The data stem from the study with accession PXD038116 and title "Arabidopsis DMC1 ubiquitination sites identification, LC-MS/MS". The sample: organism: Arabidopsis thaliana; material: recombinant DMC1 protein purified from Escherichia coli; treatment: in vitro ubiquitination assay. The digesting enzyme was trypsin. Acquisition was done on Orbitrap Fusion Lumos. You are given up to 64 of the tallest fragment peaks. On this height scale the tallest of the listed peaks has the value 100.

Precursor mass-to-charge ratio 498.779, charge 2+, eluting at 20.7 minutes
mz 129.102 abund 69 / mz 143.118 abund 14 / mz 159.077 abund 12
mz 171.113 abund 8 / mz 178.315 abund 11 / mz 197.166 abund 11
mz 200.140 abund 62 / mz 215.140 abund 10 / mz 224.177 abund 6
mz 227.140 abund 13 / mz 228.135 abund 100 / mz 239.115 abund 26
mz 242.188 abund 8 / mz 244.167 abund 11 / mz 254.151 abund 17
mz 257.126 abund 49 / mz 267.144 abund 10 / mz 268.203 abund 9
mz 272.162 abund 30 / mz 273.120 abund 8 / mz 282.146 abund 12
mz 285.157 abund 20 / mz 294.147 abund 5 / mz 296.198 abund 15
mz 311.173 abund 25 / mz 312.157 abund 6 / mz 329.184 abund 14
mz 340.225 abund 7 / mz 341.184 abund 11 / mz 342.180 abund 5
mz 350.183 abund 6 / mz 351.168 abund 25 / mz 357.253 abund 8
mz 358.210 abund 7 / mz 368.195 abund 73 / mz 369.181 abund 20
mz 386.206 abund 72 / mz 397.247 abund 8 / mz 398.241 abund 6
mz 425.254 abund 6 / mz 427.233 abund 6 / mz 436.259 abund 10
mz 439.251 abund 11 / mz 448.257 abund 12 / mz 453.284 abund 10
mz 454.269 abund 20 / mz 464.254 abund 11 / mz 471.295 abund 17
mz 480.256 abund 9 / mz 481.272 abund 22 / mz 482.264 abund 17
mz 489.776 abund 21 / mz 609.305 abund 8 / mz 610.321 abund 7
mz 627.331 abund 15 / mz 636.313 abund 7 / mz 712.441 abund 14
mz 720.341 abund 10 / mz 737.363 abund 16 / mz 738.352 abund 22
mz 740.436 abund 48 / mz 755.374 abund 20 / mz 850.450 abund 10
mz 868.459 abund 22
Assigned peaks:
- 224.177: b2-H2O
- 239.115: y2-H2O
- 242.188: b2
- 257.126: y2
- 427.233: y4
- 439.251: b8²⁺
- 480.256: y5-H2O
- 482.264: b4-NH3
- 489.776: p-H2O²⁺
- 609.305: y6-H2O
- 610.321: b6-NH3
- 712.441: a7
- 737.363: y7-H2O
- 738.352: y7-NH3
- 740.436: b7
- 755.374: y7
- 850.450: y8-H2O
- 868.459: y8
ID: KLQEAGIHT
Confidence: 99%
PTMs: none | Molecular formula: C43H73N13O14 | Backbone bonds with an ion: 5 of 8 | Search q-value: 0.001 | Neutral mass: 995.543 Da